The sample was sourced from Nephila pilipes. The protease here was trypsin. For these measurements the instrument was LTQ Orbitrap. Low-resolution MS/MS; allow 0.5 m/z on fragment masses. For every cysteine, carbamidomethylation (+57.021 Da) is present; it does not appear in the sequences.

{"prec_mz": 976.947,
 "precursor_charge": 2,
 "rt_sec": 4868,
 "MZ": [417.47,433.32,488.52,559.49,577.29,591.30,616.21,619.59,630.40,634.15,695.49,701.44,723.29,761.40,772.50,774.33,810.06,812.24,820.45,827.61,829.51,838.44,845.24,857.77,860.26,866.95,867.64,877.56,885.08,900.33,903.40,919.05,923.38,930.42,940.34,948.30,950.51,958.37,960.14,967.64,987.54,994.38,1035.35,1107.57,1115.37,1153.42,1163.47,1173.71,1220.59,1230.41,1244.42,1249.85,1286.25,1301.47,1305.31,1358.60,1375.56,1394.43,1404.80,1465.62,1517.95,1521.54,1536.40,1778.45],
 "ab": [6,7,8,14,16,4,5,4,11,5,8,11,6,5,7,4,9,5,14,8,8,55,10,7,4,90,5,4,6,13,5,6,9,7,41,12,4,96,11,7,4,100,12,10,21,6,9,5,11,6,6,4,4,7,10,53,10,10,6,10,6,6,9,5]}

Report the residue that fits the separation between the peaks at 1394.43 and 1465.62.
Here the gap is 71.19, a match for alanine (A) with its residue mass of 71.04.

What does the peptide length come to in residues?
It contains 24 residues.

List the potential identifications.
* GYGPGYGGEGASGAAAAAAGAGGR (0.99)

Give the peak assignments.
{"y7": 559.49, "b6-H2O": 577.29, "y8": 630.40, "b7-H2O": 634.15, "y9": 701.44, "y19^2": 761.40, "y10": 772.50, "b9-H2O": 820.45, "b9 or y21^2": 838.44, "y22^2": 866.95, "y12": 900.33, "b11-H2O": 948.30, "y13": 987.54, "b12-H2O": 1035.35, "y15": 1115.37, "a14": 1153.42, "b14-H2O": 1163.47, "y16": 1244.42, "y17": 1301.47, "y18": 1358.60, "b17": 1394.43, "b18": 1465.62, "y19": 1521.54, "b19": 1536.40}

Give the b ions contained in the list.
b17, b18 and b19.

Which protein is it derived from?
Major ampullate spidroin 3C variant 1 (MaSp3C1, A0A8X6USJ2), residues 908 to 931.

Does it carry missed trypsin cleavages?
No site was missed.